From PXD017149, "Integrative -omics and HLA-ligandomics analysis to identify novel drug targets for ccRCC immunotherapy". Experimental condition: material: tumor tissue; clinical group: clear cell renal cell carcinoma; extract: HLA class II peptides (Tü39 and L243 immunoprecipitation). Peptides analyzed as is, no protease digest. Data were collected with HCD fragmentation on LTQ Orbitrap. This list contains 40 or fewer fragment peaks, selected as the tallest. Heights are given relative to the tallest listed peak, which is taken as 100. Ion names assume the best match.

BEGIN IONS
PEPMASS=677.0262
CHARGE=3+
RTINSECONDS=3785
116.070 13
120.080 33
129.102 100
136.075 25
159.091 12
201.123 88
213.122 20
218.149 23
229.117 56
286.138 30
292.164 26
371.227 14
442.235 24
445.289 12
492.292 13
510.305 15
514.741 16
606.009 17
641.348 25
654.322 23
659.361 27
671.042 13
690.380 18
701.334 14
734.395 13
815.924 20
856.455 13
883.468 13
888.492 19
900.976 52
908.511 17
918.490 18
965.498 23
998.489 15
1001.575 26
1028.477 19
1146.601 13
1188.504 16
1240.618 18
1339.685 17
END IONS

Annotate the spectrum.
ion	m/z
a2	201.123
b2	229.117
y15++	900.976
b3	286.138
YK internal	292.164
imm(Y)	136.075
y7++	442.235
y2	218.149
y5	654.322
y16++	965.498
y13++	815.924
b8	918.490
b6	690.380
y10	1240.618
y11	1339.685
y8	998.489
y7	883.468
y12++	734.395
b10	1146.601
imm(W)	159.091

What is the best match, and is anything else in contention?
VEGIYKVEIDTKSYWKA [0.99]

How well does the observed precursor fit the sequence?
The m/z should be 677.0262 in theory, so the error is 0.0 ppm.

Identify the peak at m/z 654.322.
m/z 654.322: y5, the last 5 residues (SYWKA), charge 1+.